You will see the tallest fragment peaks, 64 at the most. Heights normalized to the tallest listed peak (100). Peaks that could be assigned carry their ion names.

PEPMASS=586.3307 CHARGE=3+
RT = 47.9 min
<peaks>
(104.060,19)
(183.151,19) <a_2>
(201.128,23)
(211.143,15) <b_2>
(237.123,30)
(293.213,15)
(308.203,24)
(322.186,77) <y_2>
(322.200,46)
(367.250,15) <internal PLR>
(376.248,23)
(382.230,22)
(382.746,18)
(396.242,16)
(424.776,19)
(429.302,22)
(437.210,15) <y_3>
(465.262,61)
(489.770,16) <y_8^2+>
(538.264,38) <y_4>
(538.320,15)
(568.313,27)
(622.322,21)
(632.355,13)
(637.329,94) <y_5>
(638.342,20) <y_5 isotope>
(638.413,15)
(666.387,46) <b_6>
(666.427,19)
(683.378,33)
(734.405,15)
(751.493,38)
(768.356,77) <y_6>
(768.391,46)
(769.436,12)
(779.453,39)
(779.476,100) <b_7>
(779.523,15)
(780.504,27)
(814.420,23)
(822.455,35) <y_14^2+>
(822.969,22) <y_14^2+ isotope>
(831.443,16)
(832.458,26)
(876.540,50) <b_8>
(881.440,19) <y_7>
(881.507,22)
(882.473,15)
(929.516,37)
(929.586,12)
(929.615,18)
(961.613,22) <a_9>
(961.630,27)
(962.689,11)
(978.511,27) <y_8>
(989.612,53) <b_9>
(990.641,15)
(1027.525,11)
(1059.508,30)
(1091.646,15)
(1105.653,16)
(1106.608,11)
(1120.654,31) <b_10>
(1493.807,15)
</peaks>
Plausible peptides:
  IPLREGLPLMVTDFR (secure, 99%)
Formula: C80H133N21O21S; Monoisotopic mass: 1755.9706 Da; Precursor error: -0.2 ppm; Intensity explained: 44%; Precursor neutral mass: 1755.970 Da; Order not fixed by the main ion series: L3-G6, F14-R15

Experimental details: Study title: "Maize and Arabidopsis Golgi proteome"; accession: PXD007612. Species listed for the study: Arabidopsis thaliana and Zea mays. Sucrose-gradient flotation centrifugation of membranes, optional free-flow electrophoresis fractionation, acetone precipitation, overnight trypsin digestion; nanoLC on C18 ChromXP trap and analytical columns (120 min) coupled to a TripleTOF 5600 plus. Proteins were subjected to digestion with trypsin. Instrument | TripleTOF 5600.